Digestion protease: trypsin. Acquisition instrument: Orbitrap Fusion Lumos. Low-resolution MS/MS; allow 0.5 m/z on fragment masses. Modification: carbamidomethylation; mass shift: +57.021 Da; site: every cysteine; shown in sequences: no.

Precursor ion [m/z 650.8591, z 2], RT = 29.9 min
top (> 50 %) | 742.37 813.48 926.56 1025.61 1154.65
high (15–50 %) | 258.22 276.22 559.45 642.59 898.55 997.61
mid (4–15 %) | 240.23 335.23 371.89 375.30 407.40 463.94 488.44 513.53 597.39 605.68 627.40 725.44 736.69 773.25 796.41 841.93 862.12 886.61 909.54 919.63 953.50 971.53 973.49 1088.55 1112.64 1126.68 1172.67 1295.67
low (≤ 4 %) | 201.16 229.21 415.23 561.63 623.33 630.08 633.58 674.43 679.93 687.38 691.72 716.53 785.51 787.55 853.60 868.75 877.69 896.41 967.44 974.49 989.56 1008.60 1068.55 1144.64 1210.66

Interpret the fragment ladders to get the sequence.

Neutral mass 1299.704 Da (precursor m/z 650.8591, 2+).

y ions read from the C-terminal end; the starting point is water plus a proton (19.018):
y2 276.22: +257.20 = a mass that would fit A + W, or C(+57.02) + P, or E + K/Q, or R + T
y3 375.30: +99.08 = V
y4 488.44: +113.14 = L/I
y5 559.45: +71.01 = A
y6 674.43: +114.98 = D
y7 787.55: +113.12 = L/I
y8 886.61: +99.06 = V
y10 1144.64: +258.03 = a gap consistent with E + E
Interval from the last y ion to the full peptide (MH+): 156.07 = R

Stepping through the b ions from the N-terminus, beginning from a proton (1.007):
b(n) 415.23: +414.22 = a stretch that the mass alone does not identify
b(n) 627.40: +212.17 = a mass that would fit D + P, or L/I + V
b(n) 742.37: +114.97 = D
b(n) 813.48: +71.11 = A
b(n) 926.56: +113.08 = L/I
b(n) 1025.61: +99.05 = V
b(n) 1154.65: +129.04 = E
Going from the last b ion to the whole peptide (MH+ minus water): 128.05 = K/Q

Sequence with mass gaps: R{258.03}VLDALVE(K/Q). L is written for L/I.

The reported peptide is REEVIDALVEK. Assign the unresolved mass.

- EE: calculated 258.085, observed 258.03
Whole peptide: calculated 1299.703 Da, measured 1299.704.

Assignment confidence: near certain, 99%
Fragment matches: y2 276.22, y3 375.30, y4 488.44, y5 559.45, y6 674.43, y7 787.55, y8 886.61, y10 1144.64, b3 415.23, b5 627.40, b6 742.37, b7 813.48, b7++ 407.40, b8 926.56, b9 1025.61, b10 1154.65, b6-NH3 725.44, b7-NH3 796.41, b8-NH3 909.54, b9-NH3 1008.60, a7 785.51, a8 898.55, a2 or y2-H2O 258.22, y9-H2O or a9 997.61, y10-H2O or a10 1126.68